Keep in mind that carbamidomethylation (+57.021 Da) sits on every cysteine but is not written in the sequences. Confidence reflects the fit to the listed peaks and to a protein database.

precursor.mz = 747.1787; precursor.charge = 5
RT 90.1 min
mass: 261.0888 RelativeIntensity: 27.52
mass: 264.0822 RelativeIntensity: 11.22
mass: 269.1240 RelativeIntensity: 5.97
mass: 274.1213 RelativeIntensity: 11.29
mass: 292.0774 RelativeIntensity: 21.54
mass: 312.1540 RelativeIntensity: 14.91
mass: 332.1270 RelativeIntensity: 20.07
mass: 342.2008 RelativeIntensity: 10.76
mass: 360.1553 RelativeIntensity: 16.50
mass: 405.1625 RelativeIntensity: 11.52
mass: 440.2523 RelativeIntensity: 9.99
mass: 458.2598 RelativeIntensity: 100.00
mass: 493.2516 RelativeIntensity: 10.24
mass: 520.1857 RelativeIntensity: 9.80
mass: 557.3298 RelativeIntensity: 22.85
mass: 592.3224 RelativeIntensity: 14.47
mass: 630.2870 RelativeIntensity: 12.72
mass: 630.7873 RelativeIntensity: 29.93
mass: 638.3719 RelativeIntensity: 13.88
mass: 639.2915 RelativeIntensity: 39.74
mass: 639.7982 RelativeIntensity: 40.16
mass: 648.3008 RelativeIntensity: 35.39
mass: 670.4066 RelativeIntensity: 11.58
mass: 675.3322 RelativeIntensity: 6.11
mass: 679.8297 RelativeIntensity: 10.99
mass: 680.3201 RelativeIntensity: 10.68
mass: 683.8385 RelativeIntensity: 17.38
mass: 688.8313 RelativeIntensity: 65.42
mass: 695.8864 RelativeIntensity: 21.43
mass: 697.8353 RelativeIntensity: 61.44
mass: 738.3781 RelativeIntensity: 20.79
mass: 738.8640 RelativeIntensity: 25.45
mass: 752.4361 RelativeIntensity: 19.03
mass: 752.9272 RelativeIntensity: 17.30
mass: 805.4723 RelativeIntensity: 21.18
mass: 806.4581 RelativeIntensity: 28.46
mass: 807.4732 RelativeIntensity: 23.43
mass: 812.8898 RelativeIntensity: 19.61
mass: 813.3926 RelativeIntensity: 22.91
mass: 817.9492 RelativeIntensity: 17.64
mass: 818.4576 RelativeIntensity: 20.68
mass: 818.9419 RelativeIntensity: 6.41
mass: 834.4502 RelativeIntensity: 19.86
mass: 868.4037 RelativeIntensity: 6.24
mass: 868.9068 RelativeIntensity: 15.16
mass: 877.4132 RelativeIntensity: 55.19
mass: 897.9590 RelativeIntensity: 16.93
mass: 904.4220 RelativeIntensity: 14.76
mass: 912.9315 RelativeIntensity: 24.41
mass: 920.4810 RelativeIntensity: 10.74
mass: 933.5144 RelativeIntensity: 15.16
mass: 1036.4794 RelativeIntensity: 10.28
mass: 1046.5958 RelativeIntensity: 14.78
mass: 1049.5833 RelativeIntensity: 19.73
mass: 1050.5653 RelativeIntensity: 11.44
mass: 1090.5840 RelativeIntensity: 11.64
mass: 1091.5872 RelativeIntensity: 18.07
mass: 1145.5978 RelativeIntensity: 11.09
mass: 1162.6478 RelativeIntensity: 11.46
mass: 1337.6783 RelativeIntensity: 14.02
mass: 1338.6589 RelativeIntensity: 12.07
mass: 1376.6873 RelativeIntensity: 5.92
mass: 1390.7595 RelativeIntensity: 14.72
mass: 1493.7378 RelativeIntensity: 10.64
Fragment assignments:
y4 458.26
y5 557.33
y6 670.41
y7 807.47
y9 1049.58
y10 1162.65
y11^2 638.37
y12 1390.76
y12^2 695.89
y13^2 752.44
y14^2 817.95
y15^2 897.96
b8 1036.48
b11^2 648.30
b12^2 697.84
b13 1493.74
b14^2 812.89
b15^2 877.41
b16^2 912.93
y4-H2O 440.25
b11-H2O^2 639.29
b11-NH3^2 639.80
b12-H2O^2 688.83
b13-H2O^2 738.38
b13-NH3^2 738.86
b15-H2O^2 868.40
b15-NH3^2 868.91
b16-NH3^2 904.42
internal ME 261.09
internal CM-CO 264.08
internal LC 274.12
internal CM 292.08
internal VPD 312.15
internal MEA 332.13
internal DIL 342.20
internal VME 360.16
internal LCM 405.16
internal LNQH 493.25
internal CMID 520.19
b14^2 13C 813.39
y14^2 13C 818.46
ID: QDILHEHYTGTVVMEALCMIDLLNQHIVPDVK 0.99
Chemical formula: C164H263N43O50S3
Error: +1.3 ppm
Matched intensity: 75%
Species: Phaeodactylum tricornutum
Precursor neutral mass: 3730.857 Da
Order not fixed by the main ion series: Q1-Y8, T9-T11, N24-Q25, P29-K32

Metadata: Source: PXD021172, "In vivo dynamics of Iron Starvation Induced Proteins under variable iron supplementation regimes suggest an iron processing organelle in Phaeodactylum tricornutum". Sample species: Phaeodactylum tricornutum. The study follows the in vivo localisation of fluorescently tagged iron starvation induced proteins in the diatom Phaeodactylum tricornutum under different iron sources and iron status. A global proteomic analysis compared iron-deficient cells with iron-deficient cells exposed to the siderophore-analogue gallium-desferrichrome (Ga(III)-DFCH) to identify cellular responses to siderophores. Recorded for this sample: material: cells. Peptides were produced with trypsin as the protease. Analysis was carried out on Q Exactive Plus.